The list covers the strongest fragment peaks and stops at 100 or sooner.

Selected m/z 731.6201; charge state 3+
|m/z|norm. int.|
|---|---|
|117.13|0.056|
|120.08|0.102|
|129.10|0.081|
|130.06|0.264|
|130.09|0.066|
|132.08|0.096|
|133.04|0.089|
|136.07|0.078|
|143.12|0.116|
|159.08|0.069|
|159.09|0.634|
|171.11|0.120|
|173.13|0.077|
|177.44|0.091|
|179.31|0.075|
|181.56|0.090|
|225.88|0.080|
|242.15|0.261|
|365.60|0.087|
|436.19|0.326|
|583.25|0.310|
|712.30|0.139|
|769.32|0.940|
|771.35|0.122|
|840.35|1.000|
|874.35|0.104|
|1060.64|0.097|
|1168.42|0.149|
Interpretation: GIAFGC[+57.0215]DC[+57.0215]NDGWAGEFC[+57.0215]EK
Confidence: 90%
PTMs: carbamidomethylation on C6, carbamidomethylation on C8 and carbamidomethylation on C17; Theoretical neutral mass: 2191.8398 Da; Precursor mass error: -0.6 ppm; Intensity explained: 73%; Bonds covered: 7 of 18; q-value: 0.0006; Residues the ladder does not order: G1-I2, F4-W12, C17-K19
Peak assignments: 120.08 [imm F], 129.10 [y1-18], 130.09 [y1-17], 133.04 [imm C(cam)], 143.12 [a2], 159.09 [imm W], 171.11 [b2], 242.15 [b3], 436.19 [y3], 583.25 [y4], 712.30 [y5], 769.32 [y6], 840.35 [y7]

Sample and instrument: The sample is from Lepeophtheirus salmonis. Digest: trypsin. Fragment spectra were generated by HCD and measured on Orbitrap Eclipse.